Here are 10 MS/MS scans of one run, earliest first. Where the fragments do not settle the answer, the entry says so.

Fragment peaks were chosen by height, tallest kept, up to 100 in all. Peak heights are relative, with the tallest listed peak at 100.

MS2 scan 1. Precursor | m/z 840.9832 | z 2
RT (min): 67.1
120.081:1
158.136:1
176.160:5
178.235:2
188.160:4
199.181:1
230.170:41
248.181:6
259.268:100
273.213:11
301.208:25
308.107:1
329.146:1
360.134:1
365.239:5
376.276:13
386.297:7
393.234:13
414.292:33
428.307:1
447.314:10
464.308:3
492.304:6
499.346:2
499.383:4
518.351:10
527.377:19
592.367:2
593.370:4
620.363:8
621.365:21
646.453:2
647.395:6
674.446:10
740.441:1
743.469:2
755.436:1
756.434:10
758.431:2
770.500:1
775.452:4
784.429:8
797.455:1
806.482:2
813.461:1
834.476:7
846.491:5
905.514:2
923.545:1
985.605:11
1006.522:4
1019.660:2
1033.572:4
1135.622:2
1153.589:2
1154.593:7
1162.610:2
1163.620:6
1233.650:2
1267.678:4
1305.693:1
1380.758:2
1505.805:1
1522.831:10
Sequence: [TMT6plex]-ALLFC[Carbamidomethyl]AQEAAK[TMT6plex] isolated at M+1 (confidence 0.99)
Molecular formula: C70[13C]8H128N16[15N]2O20S | Species: Bacillus subtilis | Order taken from the database: none
Peaks accounted for:
* 120.081 = imm F
* 230.170 = cleaved tag
* 273.213 = a1
* 301.208 = b1
* 329.146 = AQE internal
* 360.134 = C[Carbamidomethyl]AQ internal
* 376.276 = y1
* 386.297 = a2
* 414.292 = b2
* 447.314 = y2
* 499.383 = a3
* 518.351 = y3
* 527.377 = b3
* 646.453 = a4
* 647.395 = y4
* 674.446 = b4
* 758.431 = y5-NH3
* 775.452 = y5
* 806.482 = a5
* 834.476 = b5
* 846.491 = y6
* 905.514 = b6
* 1006.522 = y7
* 1033.572 = b7
* 1153.589 = y8
* 1154.593 = y8 iso1
* 1162.610 = b8
* 1163.620 = b8 iso1
* 1233.650 = b9

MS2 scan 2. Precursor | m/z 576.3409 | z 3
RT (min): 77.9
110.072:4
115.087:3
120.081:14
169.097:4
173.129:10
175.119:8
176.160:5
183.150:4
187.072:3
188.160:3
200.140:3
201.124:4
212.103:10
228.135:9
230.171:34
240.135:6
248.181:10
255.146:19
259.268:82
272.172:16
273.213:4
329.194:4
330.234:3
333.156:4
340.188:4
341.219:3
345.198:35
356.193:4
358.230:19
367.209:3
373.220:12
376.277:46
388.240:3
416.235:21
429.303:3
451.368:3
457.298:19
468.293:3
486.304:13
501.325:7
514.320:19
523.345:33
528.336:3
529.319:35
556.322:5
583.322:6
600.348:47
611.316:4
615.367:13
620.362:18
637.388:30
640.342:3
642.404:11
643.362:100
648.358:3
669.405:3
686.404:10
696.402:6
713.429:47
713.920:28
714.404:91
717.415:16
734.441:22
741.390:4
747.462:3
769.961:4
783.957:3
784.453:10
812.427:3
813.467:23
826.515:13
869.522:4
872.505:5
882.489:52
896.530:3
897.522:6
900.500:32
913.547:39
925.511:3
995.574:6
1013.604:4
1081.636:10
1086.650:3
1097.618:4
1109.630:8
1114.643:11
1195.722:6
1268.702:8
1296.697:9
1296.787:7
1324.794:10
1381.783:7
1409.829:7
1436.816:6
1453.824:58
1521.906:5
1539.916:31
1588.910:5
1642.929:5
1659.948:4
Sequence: [TMT6plex]-QVGEAVSILNLTPR isolated at M+1 (confidence 0.99)
Molecular formula: C73[13C]4H133N20[15N]O23 | Species: Bacillus subtilis | Order taken from the database: none
Peaks accounted for:
* 173.129 = SI-CO internal
* 175.119 = y1
* 187.072 = GE internal
* 200.140 = LN-CO internal
* 201.124 = SI internal
* 228.135 = LN internal
* 230.171 = cleaved tag
* 255.146 = y2-NH3
* 272.172 = y2
* 330.234 = a1
* 341.219 = ILN internal
* 356.193 = y3-NH3
* 358.230 = b1
* 373.220 = y3
* 429.303 = a2
* 457.298 = b2
* 468.293 = y4-H2O
* 486.304 = y4
* 514.320 = b3
* 583.322 = y5-NH3
* 600.348 = y5
* 615.367 = a4
* 643.362 = b4
* 686.404 = a5
* 696.402 = y6-NH3
* 713.429 = y6
* 714.404 = b5
* 813.467 = b6
* 826.515 = y7
* 872.505 = a7
* 882.489 = b7-H2O
* 900.500 = b7
* 913.547 = y8
* 995.574 = b8-H2O

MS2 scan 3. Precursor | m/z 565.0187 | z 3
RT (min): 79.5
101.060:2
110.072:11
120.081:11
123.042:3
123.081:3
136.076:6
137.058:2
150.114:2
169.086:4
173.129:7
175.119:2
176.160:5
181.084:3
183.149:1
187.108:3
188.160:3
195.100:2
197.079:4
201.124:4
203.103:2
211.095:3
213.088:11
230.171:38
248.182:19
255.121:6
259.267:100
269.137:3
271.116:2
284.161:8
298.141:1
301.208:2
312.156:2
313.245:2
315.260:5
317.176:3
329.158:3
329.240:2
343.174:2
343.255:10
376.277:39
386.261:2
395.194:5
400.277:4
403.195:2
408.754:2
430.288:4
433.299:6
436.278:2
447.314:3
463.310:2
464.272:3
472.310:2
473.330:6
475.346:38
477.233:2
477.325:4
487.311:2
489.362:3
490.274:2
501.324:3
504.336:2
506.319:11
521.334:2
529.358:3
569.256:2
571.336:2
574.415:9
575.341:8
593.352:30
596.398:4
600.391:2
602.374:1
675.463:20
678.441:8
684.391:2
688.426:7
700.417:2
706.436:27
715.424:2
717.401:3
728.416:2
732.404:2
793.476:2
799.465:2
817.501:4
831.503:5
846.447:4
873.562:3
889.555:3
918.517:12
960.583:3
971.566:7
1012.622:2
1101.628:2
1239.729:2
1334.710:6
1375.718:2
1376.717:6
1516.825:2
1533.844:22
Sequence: [TMT6plex]-LYSLPN[Deamidated]VTVVK[TMT6plex] isolated at M+1 (confidence 0.90)
Molecular formula: C74[13C]8H136N14[15N]2O21 | Species: Bacillus subtilis | Order taken from the database: none
Peaks accounted for:
* 136.076 = imm Y
* 230.171 = cleaved tag
* 312.156 = PN[Deamidated]V internal
* 315.260 = a1
* 343.255 = b1
* 376.277 = y1
* 436.278 = y6-H2O²⁺
* 475.346 = y2
* 506.319 = b2
* 574.415 = y3
* 575.341 = b3-H2O
* 593.352 = b3
* 675.463 = y4
* 678.441 = a4
* 688.426 = b4-H2O
* 706.436 = b4
* 889.555 = y6
* 918.517 = b6

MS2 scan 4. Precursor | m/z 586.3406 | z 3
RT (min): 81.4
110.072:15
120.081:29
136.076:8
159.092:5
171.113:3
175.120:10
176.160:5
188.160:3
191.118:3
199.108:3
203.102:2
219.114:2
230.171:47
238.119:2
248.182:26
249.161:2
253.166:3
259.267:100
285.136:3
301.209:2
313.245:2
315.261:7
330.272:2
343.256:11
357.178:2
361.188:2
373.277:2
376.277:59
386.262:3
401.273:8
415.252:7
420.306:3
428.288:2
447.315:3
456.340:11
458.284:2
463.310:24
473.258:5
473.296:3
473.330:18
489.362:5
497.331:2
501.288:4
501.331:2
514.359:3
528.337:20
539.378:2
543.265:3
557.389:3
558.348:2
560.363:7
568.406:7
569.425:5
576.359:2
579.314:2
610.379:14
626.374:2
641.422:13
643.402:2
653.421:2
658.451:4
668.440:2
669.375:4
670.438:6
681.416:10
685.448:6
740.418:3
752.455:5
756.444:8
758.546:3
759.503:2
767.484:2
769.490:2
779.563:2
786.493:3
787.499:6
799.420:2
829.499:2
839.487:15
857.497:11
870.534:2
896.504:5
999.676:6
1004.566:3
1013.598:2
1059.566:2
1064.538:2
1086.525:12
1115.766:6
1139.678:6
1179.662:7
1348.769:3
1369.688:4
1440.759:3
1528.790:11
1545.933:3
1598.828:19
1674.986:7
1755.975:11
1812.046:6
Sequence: [TMT6plex]-ANLIN[Deamidated]TFAAFSK[TMT6plex] isolated at M+1 (confidence 0.90)
Molecular formula: C76[13C]8H132N16[15N]2O22 | Species: Bacillus subtilis | Order taken from the database: none
Peaks accounted for:
* 120.081 = imm F
* 230.171 = cleaved tag
* 301.209 = b1
* 376.277 = y1
* 415.252 = b2
* 463.310 = y2
* 528.337 = b3
* 610.379 = y3
* 641.422 = b4
* 681.416 = y4
* 752.455 = y5
* 756.444 = b5
* 829.499 = a6
* 839.487 = b6-H2O
* 857.497 = b6
* 1004.566 = b7

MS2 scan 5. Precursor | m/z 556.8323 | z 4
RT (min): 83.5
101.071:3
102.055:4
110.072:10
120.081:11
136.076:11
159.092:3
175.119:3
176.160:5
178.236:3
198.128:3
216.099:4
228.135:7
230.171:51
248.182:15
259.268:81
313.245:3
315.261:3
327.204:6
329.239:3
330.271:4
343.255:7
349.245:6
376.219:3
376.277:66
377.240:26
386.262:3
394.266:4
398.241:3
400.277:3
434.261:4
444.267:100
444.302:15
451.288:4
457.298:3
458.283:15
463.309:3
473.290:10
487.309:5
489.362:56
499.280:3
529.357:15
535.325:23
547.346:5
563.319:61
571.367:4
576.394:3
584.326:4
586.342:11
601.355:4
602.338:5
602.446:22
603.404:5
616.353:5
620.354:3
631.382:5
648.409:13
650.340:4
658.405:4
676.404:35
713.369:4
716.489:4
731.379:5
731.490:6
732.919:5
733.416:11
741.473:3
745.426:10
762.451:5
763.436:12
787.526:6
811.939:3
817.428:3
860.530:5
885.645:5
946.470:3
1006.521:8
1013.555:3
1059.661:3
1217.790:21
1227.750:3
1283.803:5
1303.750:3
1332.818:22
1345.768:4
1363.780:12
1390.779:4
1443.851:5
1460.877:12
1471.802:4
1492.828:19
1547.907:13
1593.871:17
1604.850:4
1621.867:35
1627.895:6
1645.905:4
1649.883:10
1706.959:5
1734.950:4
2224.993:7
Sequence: [TMT6plex]-FWLSQDK[TMT6plex]EELLK[TMT6plex] isolated at M+1 (confidence 0.99)
Molecular formula: C96[13C]12H170N19[15N]3O27 | Species: Bacillus subtilis | Order taken from the database: none
Peaks accounted for:
* 101.071 = imm Q
* 102.055 = imm E
* 120.081 = imm F
* 159.092 = imm W
* 216.099 = SQ internal
* 230.171 = cleaved tag
* 349.245 = a1
* 376.277 = y1
* 377.240 = b1
* 473.290 = DK[TMT6plex] internal
* 487.309 = K[TMT6plex]E internal
* 489.362 = y2
* 535.325 = a2
* 563.319 = b2
* 584.326 = DK[TMT6plex]E-H2O internal
* 601.355 = QDK[TMT6plex] internal
* 602.338 = DK[TMT6plex]E internal
* 602.446 = y3
* 616.353 = K[TMT6plex]EE internal
* 648.409 = a3
* 658.405 = y7-NH3²⁺
* 676.404 = b3
* 731.379 = DK[TMT6plex]EE internal
* 731.490 = y4
* 745.426 = b4-H2O
* 763.436 = b4
* 860.530 = y5
* 1006.521 = b6
* 1217.790 = y6
* 1332.818 = y7
* 1345.768 = b7-H2O
* 1363.780 = b7
* 1443.851 = y8-NH3
* 1460.877 = y8
* 1492.828 = b8
* 1547.907 = y9
* 1593.871 = a9
* 1604.850 = b9-NH3
* 1621.867 = b9
* 1706.959 = a10
* 1734.950 = b10

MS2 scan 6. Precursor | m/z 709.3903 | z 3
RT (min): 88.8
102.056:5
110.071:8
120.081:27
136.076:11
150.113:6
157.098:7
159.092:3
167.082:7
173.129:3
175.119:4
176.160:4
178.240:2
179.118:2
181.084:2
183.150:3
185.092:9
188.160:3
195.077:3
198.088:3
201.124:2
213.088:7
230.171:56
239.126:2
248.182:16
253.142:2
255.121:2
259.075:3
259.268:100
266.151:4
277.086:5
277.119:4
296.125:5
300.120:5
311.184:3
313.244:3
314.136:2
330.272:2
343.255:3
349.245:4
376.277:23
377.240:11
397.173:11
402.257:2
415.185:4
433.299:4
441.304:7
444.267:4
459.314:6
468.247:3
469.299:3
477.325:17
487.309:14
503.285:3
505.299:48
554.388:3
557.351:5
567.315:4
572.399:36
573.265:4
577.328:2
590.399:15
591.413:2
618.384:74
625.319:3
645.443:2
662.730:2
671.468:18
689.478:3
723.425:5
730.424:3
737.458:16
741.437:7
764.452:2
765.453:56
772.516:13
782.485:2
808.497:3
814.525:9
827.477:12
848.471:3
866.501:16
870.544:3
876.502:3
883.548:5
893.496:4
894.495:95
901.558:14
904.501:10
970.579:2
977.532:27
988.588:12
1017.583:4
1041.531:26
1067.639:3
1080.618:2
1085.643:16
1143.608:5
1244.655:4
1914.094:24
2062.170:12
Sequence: no confident match

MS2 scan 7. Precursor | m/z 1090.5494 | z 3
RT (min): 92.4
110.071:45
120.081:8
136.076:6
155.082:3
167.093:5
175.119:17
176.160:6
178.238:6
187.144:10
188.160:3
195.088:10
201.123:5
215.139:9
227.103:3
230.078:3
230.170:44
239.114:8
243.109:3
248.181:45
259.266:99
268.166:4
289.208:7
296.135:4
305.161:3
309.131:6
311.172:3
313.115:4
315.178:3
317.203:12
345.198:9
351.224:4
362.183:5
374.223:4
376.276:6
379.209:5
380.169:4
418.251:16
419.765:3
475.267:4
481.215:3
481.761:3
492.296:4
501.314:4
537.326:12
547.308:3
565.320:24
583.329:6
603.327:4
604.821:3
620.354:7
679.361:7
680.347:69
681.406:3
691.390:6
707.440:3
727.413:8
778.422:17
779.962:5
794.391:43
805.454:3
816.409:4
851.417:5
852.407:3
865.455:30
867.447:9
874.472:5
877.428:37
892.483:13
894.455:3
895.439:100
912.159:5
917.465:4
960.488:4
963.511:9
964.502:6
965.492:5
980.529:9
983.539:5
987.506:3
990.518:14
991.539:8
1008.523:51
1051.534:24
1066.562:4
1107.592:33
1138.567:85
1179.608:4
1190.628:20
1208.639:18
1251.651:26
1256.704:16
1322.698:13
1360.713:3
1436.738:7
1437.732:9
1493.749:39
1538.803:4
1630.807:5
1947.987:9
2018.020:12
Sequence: [TMT6plex]-STFN[Deamidated]NTIVTITDTHGNAISWSSAGALGFR isolated at M+1 (confidence 0.90)
Molecular formula: C141[13C]4H223N38[15N]O47 | Species: Bacillus subtilis | Order taken from the database: I10-T13, G24-A25, G27-F28
Peaks accounted for:
* 110.071 = imm H
* 120.081 = imm F
* 167.093 = HG-CO internal
* 175.119 = y1
* 187.144 = TI-CO internal
* 195.088 = HG internal
* 201.123 = VT internal
* 215.139 = TI internal
* 230.078 = N[Deamidated]N internal
* 230.170 = cleaved tag
* 239.114 = TH internal
* 243.109 = GNA internal
* 289.208 = a1
* 296.135 = THG internal
* 305.161 = y2-NH3
* 309.131 = HGN internal
* 317.203 = b1
* 362.183 = y3-NH3
* 379.209 = y3
* 380.169 = HGNA internal
* 418.251 = b2
* 475.267 = y4-NH3
* 492.296 = y4
* 537.326 = a3
* 547.308 = b3-H2O
* 565.320 = b3
* 603.327 = y6-NH3
* 620.354 = y6
* 680.347 = b4
* 691.390 = y7
* 778.422 = y8
* 794.391 = b5
* 865.455 = y9
* 867.447 = a6
* 877.428 = b6-H2O
* 895.439 = b6
* 980.529 = a7
* 990.518 = b7-H2O
* 1008.523 = b7
* 1051.534 = y10
* 1107.592 = b8
* 1138.567 = y11
* 1190.628 = b9-H2O
* 1208.639 = b9
* 1251.651 = y12
* 1322.698 = y13
* 1436.738 = y14
* 1437.732 = y14 iso1
* 1493.749 = y15
* 1630.807 = y16
* 2018.020 = b17

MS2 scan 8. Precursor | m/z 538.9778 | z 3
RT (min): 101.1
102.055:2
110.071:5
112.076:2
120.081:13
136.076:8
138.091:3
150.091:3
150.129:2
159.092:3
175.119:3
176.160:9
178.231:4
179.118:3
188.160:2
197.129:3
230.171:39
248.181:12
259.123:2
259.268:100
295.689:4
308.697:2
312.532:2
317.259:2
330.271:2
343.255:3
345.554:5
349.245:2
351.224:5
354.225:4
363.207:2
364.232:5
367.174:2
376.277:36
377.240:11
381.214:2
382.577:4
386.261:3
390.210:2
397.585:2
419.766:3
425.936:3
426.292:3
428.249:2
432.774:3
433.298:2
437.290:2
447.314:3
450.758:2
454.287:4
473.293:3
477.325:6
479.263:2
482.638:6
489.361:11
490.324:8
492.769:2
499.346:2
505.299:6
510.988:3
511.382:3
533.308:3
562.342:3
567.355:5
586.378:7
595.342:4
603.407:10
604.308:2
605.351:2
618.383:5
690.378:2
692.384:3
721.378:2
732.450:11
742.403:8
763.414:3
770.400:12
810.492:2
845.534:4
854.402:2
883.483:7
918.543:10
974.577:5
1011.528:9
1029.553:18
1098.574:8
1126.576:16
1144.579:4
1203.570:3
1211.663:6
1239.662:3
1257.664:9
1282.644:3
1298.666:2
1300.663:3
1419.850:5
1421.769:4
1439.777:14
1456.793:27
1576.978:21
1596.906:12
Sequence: [TMT6plex]-FLIELENLK[TMT6plex], carrying a calcium ion in place of two protons (+37.947 Da) at an undetermined site (confidence 0.90)
Species: Bacillus subtilis
Peaks accounted for:
* 102.055 = imm E
* 120.081 = imm F
* 230.171 = cleaved tag
* 349.245 = a1
* 376.277 = y1
* 377.240 = b1
* 489.361 = y2
* 490.324 = b2
* 533.308 = prec-NH3³⁺
* 586.378 = y3-NH3
* 603.407 = b3
* 732.450 = y4
* 742.403 = a4
* 770.400 = b4
* 845.534 = y5
* 883.483 = b5
* 1098.574 = a7
* 1126.576 = b7
* 1211.663 = a8
* 1239.662 = b8

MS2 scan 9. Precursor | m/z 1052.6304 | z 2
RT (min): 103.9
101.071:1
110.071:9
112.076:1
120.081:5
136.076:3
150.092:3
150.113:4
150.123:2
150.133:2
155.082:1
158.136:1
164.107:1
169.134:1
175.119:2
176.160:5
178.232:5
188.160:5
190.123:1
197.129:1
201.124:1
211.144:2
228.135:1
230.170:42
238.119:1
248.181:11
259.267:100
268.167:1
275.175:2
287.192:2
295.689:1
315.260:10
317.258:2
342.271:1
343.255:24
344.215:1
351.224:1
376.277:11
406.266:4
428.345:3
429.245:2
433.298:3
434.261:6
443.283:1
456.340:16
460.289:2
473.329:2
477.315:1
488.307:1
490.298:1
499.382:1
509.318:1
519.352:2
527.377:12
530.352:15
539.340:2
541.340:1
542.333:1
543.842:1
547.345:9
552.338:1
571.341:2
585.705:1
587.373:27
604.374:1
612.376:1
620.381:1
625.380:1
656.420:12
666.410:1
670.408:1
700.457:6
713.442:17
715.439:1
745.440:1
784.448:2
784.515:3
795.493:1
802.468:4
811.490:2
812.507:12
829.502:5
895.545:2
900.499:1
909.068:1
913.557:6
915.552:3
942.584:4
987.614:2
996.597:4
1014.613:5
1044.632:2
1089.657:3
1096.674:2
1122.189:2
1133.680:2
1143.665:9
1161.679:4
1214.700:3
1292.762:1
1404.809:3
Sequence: [TMT6plex]-LIAEGVTTFIEIGPGK[TMT6plex] isolated at M+1 (confidence 0.99)
Molecular formula: C92[13C]8H165N19[15N]2O27 | Species: Bacillus subtilis | Order taken from the database: none
Peaks accounted for:
* 120.081 = imm F
* 155.082 = GP internal
* 201.124 = VT internal
* 230.170 = cleaved tag
* 268.167 = IGP internal
* 315.260 = a1
* 343.255 = b1
* 376.277 = y1
* 428.345 = a2
* 433.298 = y2
* 456.340 = b2
* 499.382 = a3
* 527.377 = b3
* 530.352 = y3
* 587.373 = y4
* 656.420 = b4
* 700.457 = y5
* 713.442 = b5
* 784.515 = a6
* 811.490 = y6-H2O
* 812.507 = b6
* 829.502 = y6
* 895.545 = b7-H2O
* 913.557 = b7
* 942.584 = y7
* 996.597 = b8-H2O
* 1014.613 = b8
* 1089.657 = y8
* 1133.680 = a9
* 1143.665 = b9-H2O
* 1161.679 = b9

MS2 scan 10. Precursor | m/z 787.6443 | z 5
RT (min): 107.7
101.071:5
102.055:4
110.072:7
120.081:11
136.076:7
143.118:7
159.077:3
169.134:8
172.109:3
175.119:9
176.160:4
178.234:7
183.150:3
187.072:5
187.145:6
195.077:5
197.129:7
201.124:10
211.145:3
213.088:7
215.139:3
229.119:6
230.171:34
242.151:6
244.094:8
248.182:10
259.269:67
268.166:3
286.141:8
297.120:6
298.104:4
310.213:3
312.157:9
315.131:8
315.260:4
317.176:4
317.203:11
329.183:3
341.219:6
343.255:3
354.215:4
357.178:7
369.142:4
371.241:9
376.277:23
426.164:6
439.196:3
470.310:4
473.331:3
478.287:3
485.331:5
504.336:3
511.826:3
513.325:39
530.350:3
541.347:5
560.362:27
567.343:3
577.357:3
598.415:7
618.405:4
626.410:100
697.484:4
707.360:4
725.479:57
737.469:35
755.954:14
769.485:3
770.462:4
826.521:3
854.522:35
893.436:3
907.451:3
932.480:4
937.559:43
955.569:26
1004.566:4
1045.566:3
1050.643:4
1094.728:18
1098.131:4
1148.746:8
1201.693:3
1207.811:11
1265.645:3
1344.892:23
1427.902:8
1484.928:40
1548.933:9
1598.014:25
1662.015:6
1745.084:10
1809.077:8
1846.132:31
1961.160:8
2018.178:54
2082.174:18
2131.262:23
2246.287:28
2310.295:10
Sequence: [TMT6plex]-SPVLVETIQADAGIDIGDTFIGM[Oxidation]HLK[TMT6plex]PVAVPVR isolated at M+1 (confidence 0.95)
Molecular formula: C172[13C]8H296N42[15N]2O51S | Species: Bacillus subtilis | Order taken from the database: P2-V3, I8-I14, G17-T19, G22-H24, P27-V28, P31-V32
Peaks accounted for:
* 101.071 = imm Q
* 102.055 = imm E
* 110.072 = imm H
* 120.081 = imm F
* 159.077 = AD-CO internal
* 169.134 = PV-CO internal
* 175.119 = y1
* 187.072 = AD internal
* 187.145 = TI-CO internal
* 197.129 = PV internal
* 201.124 = VE-CO internal
* 215.139 = TI internal
* 229.119 = VE internal
* 230.171 = cleaved tag
* 242.151 = IQ internal
* 244.094 = DAG internal
* 268.166 = PVA internal
* 286.141 = GID internal
* 310.213 = PVL internal
* 315.131 = QAD internal
* 317.203 = b1
* 354.215 = y3-NH3
* 357.178 = DAGI internal
* 371.241 = y3
* 470.310 = y4
* 485.331 = a3
* 513.325 = b3
* 541.347 = y5
* 598.415 = a4
* 626.410 = b4
* 697.484 = a5
* 725.479 = b5
* 737.469 = y7
* 826.521 = a6
* 854.522 = b6
* 937.559 = b7-H2O
* 955.569 = b7
* 1004.566 = y16-NH3²⁺
* 1050.643 = b8-H2O
* 1094.728 = y8
* 1098.131 = y18²⁺
* 1207.811 = y9
* 1427.902 = y11-CH4SO
* 1484.928 = y12-CH4SO
* 1548.933 = y12
* 1598.014 = y13-CH4SO
* 1662.015 = y13
* 1745.084 = y14-CH4SO
* 1809.077 = y14
* 1846.132 = y15-CH4SO
* 1961.160 = y16-CH4SO
* 2018.178 = y17-CH4SO
* 2082.174 = y17
* 2131.262 = y18-CH4SO
* 2246.287 = y19-CH4SO
* 2310.295 = y19

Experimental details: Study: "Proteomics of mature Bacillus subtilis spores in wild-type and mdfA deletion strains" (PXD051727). Derived from Bacillus subtilis PY79. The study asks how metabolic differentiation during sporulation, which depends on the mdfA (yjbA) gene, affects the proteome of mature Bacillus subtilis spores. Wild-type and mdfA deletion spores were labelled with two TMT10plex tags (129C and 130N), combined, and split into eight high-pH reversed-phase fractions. Sample conditions: strain: PY79; material: mature spores; extract: high pH reversed-phase peptide fraction; fraction: 6. Enzyme: trypsin. Spectrometer: Orbitrap Fusion.